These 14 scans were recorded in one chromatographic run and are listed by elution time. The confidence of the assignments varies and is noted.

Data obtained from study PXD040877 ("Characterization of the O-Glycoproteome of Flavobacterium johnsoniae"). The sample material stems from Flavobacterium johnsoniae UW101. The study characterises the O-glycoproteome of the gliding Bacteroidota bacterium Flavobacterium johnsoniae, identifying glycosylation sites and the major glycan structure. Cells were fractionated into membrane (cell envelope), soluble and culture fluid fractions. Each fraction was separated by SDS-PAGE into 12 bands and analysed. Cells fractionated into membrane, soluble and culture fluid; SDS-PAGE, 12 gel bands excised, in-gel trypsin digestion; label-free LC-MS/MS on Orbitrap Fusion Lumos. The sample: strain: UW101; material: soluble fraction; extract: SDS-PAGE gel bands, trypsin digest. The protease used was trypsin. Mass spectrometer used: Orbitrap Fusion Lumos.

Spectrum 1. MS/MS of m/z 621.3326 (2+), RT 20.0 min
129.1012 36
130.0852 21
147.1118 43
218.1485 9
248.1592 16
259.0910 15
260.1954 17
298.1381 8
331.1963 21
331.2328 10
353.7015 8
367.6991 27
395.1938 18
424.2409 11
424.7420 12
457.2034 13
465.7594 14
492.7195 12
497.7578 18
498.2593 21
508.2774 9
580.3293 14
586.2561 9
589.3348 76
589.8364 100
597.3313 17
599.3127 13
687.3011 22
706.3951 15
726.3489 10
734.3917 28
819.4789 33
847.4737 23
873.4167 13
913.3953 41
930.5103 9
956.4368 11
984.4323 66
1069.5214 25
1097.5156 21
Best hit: RE(me)PISHIM(ox)TK [80%]
Neutral mass: 1240.651 Da
Peaks accounted for: 129.1012 (y1-H2O), 130.0852 (y1-NH3), 147.1118 (y1), 248.1592 (y2), 331.1963 (y3-CH4SO), 367.6991 (b6^2), 395.1938 (y3), 424.2409 (b7^2), 424.7420 (b7^2 M+1), 497.7578 (b8^2), 498.2593 (b8^2 M+1), 508.2774 (y4), 589.3348 (p-CH4SO^2), 589.8364 (p-CH4SO^2 M+1), 597.3313 (b5), 706.3951 (a6), 734.3917 (b6), 819.4789 (a7), 847.4737 (b7), 930.5103 (b8-CH4SO)

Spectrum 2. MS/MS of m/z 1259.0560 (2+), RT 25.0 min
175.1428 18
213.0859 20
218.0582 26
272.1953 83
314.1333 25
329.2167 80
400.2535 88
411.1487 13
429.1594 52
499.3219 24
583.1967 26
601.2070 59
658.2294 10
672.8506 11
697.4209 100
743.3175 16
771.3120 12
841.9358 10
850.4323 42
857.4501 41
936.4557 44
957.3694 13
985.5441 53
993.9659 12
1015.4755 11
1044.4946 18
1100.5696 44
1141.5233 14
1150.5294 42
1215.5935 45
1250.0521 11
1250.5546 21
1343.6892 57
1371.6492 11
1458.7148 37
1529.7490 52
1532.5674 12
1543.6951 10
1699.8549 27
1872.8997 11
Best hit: not identified
Neutral mass: 2516.097 Da

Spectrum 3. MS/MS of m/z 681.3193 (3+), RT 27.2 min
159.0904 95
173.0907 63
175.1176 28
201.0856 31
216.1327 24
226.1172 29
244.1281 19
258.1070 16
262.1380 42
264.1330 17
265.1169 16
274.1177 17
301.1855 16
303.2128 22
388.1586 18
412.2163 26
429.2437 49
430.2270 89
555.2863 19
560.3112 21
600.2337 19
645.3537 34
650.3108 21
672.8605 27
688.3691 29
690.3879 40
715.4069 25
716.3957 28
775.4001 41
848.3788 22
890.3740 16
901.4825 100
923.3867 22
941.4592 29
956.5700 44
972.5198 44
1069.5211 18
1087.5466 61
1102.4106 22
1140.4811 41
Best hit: AEQEDKFYEWASKPAN(deam)K [20%] / AEQEDKFYEWASKPANK as its M+1 isotope [15%]
Either deamidation, or the instrument picked a heavier isotope.
Neutral mass: 2040.936 Da
Peaks accounted for, assuming the first: 159.0904 (imm W), 173.0907 (a2), 201.0856 (b2), 244.1281 (y2-H2O), 262.1380 (y2), 412.2163 (y4-H2O), 430.2270 (y4), 645.3537 (y6), 716.3957 (y7), 848.3788 (b7), 1140.4811 (b9)

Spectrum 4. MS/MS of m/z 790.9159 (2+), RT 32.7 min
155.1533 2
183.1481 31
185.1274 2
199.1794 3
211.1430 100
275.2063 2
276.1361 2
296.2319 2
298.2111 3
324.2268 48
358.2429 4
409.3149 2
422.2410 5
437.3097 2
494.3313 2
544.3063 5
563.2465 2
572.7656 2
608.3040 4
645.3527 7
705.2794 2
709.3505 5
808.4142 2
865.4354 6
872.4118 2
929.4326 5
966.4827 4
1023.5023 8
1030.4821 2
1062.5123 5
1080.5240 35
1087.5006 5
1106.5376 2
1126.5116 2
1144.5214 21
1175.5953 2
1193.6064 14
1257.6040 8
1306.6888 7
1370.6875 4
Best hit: (+26)-IALIGGTGYTGEM(ox)KK [85%]
Neutral mass: 1579.817 Da
Peaks accounted for: 183.1481 (a2), 185.1274 (int(AL)), 211.1430 (b2), 275.2063 (y2), 276.1361 (int(M(ox)K)), 296.2319 (a3), 298.2111 (int(ALI)), 324.2268 (b3), 358.2429 (y3-CH4SO), 409.3149 (a4), 422.2410 (y3), 437.3097 (b4), 494.3313 (b5), 544.3063 (y5-CH4SO), 572.7656 (y11^2), 608.3040 (y5), 645.3527 (y6-CH4SO), 709.3505 (y6), 808.4142 (y7-CH4SO), 865.4354 (y8-CH4SO), 872.4118 (y7), 929.4326 (y8), 966.4827 (y9-CH4SO), 1023.5023 (y10-CH4SO), 1030.4821 (y9), 1080.5240 (y11-CH4SO), 1087.5006 (y10), 1126.5116 (y11-H2O), 1144.5214 (y11), 1193.6064 (y12-CH4SO), 1257.6040 (y12), 1306.6888 (y13-CH4SO), 1370.6875 (y13)

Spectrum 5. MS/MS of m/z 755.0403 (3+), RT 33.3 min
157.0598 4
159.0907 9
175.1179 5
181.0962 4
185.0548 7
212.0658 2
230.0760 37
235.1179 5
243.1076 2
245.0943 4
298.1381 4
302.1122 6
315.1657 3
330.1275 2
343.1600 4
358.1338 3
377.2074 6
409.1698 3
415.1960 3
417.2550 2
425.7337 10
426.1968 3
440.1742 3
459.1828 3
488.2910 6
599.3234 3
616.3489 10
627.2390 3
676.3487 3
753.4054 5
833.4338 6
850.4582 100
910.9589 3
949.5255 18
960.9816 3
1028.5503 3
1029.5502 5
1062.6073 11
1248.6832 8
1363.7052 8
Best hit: N(deam)NLTNQDVDWLVPHQANKR [50%] / NN(deam)LTNQDVDWLVPHQANKR [45%]
Positional isomers that this scan does not fully resolve.
Neutral mass: 2262.099 Da
Peaks accounted for, assuming the first: 159.0907 (imm W), 175.1179 (y1), 212.0658 (b2-H2O), 230.0760 (b2), 235.1179 (int(PH)), 243.1076 (int(NQ)), 302.1122 (int(DW)), 315.1657 (a3), 330.1275 (int(DVD)), 343.1600 (b3), 358.1338 (int(NQD)), 377.2074 (y6^2), 415.1960 (int(DWL)), 417.2550 (y3), 425.7337 (y7^2), 426.1968 (b4-H2O), 459.1828 (int(TNQD)), 488.2910 (y4), 599.3234 (y5-NH3), 616.3489 (y5), 676.3487 (int(PHQANK)), 753.4054 (y6), 833.4338 (y7-NH3), 850.4582 (y7), 949.5255 (y8), 960.9816 (y16^2), 1062.6073 (y9), 1248.6832 (y10), 1363.7052 (y11)

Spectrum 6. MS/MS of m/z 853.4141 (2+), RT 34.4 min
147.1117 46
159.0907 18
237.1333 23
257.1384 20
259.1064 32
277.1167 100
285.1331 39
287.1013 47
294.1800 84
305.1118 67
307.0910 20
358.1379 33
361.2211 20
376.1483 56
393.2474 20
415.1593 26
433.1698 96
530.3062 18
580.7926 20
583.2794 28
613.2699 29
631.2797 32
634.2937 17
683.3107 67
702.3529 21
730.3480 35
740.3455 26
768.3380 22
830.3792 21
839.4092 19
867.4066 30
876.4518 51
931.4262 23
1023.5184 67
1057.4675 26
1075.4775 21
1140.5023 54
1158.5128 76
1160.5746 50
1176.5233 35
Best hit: (ac)-DFAGIHFTGSTHVFK [65%]
Neutral mass: 1704.814 Da
Peaks accounted for: 147.1117 (y1), 237.1333 (int(HV)), 257.1384 (int(HF-CO)), 277.1167 (a2), 285.1331 (int(HF)), 287.1013 (b2-H2O), 294.1800 (y2), 305.1118 (b2), 358.1379 (b3-H2O), 376.1483 (b3), 393.2474 (y3), 415.1593 (b4-H2O), 433.1698 (b4), 530.3062 (y4), 580.7926 (y10^2), 683.3107 (b6), 830.3792 (b7), 876.4518 (y8), 931.4262 (b8), 1023.5184 (y9), 1057.4675 (b10-H2O), 1075.4775 (b10), 1158.5128 (b11-H2O), 1160.5746 (y10), 1176.5233 (b11)

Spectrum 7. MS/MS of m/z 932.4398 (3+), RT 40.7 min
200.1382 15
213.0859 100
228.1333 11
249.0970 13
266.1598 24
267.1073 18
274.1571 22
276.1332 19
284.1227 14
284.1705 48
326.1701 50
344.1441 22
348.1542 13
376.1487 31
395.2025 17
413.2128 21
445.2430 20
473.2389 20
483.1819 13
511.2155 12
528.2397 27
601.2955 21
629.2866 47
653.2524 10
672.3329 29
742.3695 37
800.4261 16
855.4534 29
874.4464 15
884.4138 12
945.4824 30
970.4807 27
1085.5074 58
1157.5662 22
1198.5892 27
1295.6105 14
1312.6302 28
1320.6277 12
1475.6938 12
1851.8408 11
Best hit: MK(me)PDLFQAPDYYNLDDLLTDEHK [75%] / MKPD(me)LFQAPDYYNLDDLLTDEHK [10%]
Positional isomers that this scan does not fully resolve.
Neutral mass: 2794.298 Da
Peaks accounted for, assuming the first: 200.1382 (int(NL-CO)), 213.0859 (int(PD)), 228.1333 (int(NL)), 249.0970 (int(EH-H2O)), 266.1598 (y2-H2O), 267.1073 (int(EH)), 274.1571 (b2), 276.1332 (int(FQ)), 284.1227 (int(APD)), 284.1705 (y2), 326.1701 (int(PDL)), 344.1441 (int(LDD)), 376.1487 (int(PDY)), 395.2025 (y3-H2O), 413.2128 (y3), 473.2389 (int(PDLF)), 483.1819 (int(TDEH)), 511.2155 (y4-NH3), 528.2397 (y4), 601.2955 (int(PDLFQ)), 629.2866 (y5), 653.2524 (int(PDYYN)), 672.3329 (int(PDLFQA)), 742.3695 (y6), 855.4534 (y7), 874.4464 (b7), 945.4824 (b8), 970.4807 (y8), 1085.5074 (y9), 1157.5662 (b10), 1198.5892 (y10), 1295.6105 (y11-NH3), 1312.6302 (y11), 1320.6277 (b11), 1475.6938 (y12)

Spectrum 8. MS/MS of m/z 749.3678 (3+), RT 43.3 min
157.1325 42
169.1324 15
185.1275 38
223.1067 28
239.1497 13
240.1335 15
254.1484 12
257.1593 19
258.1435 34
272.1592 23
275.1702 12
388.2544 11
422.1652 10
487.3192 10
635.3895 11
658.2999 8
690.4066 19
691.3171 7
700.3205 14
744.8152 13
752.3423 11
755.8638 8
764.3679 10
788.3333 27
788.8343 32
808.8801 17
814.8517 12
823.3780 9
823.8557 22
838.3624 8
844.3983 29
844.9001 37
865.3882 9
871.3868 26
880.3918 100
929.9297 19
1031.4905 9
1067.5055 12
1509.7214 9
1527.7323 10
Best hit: LASYNGIPVSQFLSEDVLQK + a calcium ion in place of two protons (+37.947 Da) (site open) [40%]
Neutral mass: 2245.082 Da
Peaks accounted for: 157.1325 (a2), 185.1275 (b2), 254.1484 (b3-H2O), 257.1593 (y2-H2O), 258.1435 (y2-NH3), 272.1592 (b3), 275.1702 (y2), 388.2544 (y3), 422.1652 (int(SYNG)), 487.3192 (y4), 764.3679 (y13^2), 838.3624 (y7-H2O), 1031.4905 (y18^2), 1509.7214 (y13-H2O), 1527.7323 (y13)

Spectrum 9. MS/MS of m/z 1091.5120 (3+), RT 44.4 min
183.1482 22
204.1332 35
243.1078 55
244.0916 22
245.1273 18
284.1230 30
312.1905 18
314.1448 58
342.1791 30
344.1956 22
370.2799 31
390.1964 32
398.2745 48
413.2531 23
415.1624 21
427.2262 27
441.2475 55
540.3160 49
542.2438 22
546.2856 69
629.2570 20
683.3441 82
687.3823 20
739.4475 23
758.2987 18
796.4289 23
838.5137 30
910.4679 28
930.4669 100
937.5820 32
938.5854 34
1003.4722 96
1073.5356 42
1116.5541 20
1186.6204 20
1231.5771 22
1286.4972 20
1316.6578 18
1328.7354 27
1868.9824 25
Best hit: NQAIVW(ox)HDETQGATFDIVDIPADMVDEVK [30%]
Neutral mass: 3271.514 Da
Peaks accounted for: 243.1078 (b2), 284.1230 (int(PAD)), 314.1448 (b3), 415.1624 (int(PADM)), 427.2262 (b4), 629.2570 (int(PADMVD)), 1003.4722 (y9), 1116.5541 (y10), 1231.5771 (y11)

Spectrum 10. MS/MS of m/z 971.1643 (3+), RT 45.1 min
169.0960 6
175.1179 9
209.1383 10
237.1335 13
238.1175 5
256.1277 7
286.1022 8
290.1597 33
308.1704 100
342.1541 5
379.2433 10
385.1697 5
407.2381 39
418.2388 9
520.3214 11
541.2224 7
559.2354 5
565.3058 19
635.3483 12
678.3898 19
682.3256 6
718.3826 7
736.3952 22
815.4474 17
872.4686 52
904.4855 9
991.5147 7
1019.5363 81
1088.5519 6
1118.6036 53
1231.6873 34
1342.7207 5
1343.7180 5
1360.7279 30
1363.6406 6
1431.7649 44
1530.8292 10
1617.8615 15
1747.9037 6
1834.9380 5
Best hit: GIHVIN(deam)TPASSSESVAELVFGHLFSGVR [99%]
Elemental formula: C130H203N35O41
Neutral mass: 2910.471 Da
Peaks accounted for: 169.0960 (int(PA)), 175.1179 (y1), 209.1383 (int(HV-CO)), 237.1335 (int(HV)), 238.1175 (int(PAS-H2O)), 256.1277 (int(PAS)), 290.1597 (b3-H2O), 308.1704 (b3), 342.1541 (int(FGH)), 379.2433 (a4), 385.1697 (int(N(deam)TPA)), 407.2381 (b4), 418.2388 (y4), 520.3214 (b5), 559.2354 (int(PASSSE)), 565.3058 (y5), 635.3483 (b6), 678.3898 (y6), 682.3256 (b14-H2O^2), 718.3826 (b7-H2O), 736.3952 (b7), 815.4474 (y7), 872.4686 (y8), 904.4855 (b9), 991.5147 (b10), 1019.5363 (y9), 1088.5519 (y21^2), 1118.6036 (y10), 1231.6873 (y11), 1342.7207 (y12-H2O), 1343.7180 (y12-H2O M+1), 1360.7279 (y12), 1363.6406 (b14-H2O), 1431.7649 (y13), 1530.8292 (y14), 1617.8615 (y15)

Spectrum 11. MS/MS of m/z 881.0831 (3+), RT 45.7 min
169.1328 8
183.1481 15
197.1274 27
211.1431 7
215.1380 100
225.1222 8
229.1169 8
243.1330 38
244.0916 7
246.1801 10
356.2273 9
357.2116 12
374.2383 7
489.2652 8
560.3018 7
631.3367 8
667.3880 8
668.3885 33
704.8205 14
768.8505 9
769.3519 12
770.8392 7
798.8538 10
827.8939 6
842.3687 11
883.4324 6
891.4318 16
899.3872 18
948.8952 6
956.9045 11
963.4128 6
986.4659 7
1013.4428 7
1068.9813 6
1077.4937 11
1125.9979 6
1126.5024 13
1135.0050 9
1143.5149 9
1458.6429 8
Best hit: ELIDNSGMPILSAVQFQEAADQVK + a calcium ion in place of two protons (+37.947 Da) (site open) [40%]
Neutral mass: 2640.227 Da
Peaks accounted for: 183.1481 (int(PI-CO)), 211.1431 (int(PI)), 215.1380 (a2), 225.1222 (b2-H2O), 229.1169 (int(ID)), 243.1330 (b2), 244.0916 (int(DQ)), 246.1801 (y2), 356.2273 (y3-H2O), 357.2116 (y3-NH3), 374.2383 (y3), 489.2652 (y4), 560.3018 (y5), 631.3367 (y6), 842.3687 (b8-H2O), 891.4318 (y16^2), 1077.4937 (y20-NH3^2), 1135.0050 (y21-NH3^2), 1143.5149 (y21^2), 1458.6429 (y13)

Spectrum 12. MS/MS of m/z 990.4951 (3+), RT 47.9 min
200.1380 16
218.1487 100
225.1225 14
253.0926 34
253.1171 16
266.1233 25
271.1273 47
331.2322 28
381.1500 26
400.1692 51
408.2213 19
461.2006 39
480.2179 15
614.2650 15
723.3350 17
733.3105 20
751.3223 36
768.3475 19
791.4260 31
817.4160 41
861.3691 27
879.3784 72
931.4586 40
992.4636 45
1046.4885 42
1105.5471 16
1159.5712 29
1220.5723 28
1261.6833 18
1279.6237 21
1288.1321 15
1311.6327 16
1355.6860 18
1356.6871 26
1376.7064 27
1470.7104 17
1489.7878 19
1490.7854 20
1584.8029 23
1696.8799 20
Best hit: (ac)-LDEVDHQILDM(ox)LIDNTRVPFTDIAK [90%]
Elemental formula: C130H209N33O44S
Neutral mass: 2968.463 Da
Peaks accounted for: 200.1380 (y2-H2O), 218.1487 (y2), 253.0926 (int(DH)), 253.1171 (b2-H2O), 266.1233 (int(HQ)), 271.1273 (b2), 331.2322 (y3), 381.1500 (int(DHQ)), 400.1692 (b3), 461.2006 (int(PFTD)), 480.2179 (int(VDHQ)), 614.2650 (b5), 733.3105 (b6-H2O), 751.3223 (b6), 791.4260 (y7), 861.3691 (b7-H2O), 879.3784 (b7), 992.4636 (b8), 1105.5471 (b9), 1220.5723 (b10), 1261.6833 (y11), 1376.7064 (y12), 1489.7878 (y13), 1490.7854 (y13 M+1)

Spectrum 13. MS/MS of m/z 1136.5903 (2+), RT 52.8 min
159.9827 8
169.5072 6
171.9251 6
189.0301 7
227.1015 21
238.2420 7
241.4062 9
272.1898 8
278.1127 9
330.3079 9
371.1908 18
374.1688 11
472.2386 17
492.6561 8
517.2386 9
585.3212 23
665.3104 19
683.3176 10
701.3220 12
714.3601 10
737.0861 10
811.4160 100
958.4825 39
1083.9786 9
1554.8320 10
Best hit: GNYNLGVLEQIIFPEIDID(-h2o)K [20%] / GNYNLGVLEQIIFPEID(-h2o)IDK [15%]
Positional isomers that this scan does not fully resolve.
Neutral mass: 2271.166 Da
Peaks accounted for, assuming the first: 227.1015 (y2-NH3), 278.1127 (int(NY)), 371.1908 (int(LEQ)), 374.1688 (int(FPE)), 472.2386 (y4), 585.3212 (y5), 665.3104 (int(PEIDID(-h2o))), 701.3220 (b7-NH3), 714.3601 (y6), 811.4160 (y7), 958.4825 (y8), 1554.8320 (y13)

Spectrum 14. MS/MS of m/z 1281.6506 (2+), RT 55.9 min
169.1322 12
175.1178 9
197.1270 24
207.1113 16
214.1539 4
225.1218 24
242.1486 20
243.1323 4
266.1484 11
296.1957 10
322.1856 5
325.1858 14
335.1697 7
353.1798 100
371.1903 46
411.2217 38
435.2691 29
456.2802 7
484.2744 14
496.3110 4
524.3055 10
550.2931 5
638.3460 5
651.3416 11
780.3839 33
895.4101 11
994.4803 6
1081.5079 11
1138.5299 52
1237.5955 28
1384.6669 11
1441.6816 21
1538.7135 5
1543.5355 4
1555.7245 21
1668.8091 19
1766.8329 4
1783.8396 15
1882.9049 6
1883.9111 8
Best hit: (ac)-ISQIPVVDINGFVGSVDETDLFR [85%]
Elemental formula: C115H180N28O38
Neutral mass: 2561.287 Da
Peaks accounted for: 169.1322 (int(PV-CO)), 175.1178 (y1), 197.1270 (int(PV)), 214.1539 (int(QI-CO)), 225.1218 (b2-H2O), 242.1486 (int(QI)), 243.1323 (b2), 296.1957 (int(PVV)), 322.1856 (y2), 353.1798 (b3-H2O), 371.1903 (b3), 411.2217 (int(PVVD)), 435.2691 (y3), 456.2802 (a4), 484.2744 (b4), 524.3055 (int(PVVDI)), 550.2931 (y4), 638.3460 (int(PVVDIN)), 651.3416 (y5), 780.3839 (y6), 895.4101 (y7), 994.4803 (y8), 1081.5079 (y9), 1138.5299 (y10), 1237.5955 (y11), 1384.6669 (y12), 1441.6816 (y13), 1538.7135 (y14-NH3), 1555.7245 (y14), 1668.8091 (y15), 1783.8396 (y16), 1882.9049 (y17), 1883.9111 (y17 M+1)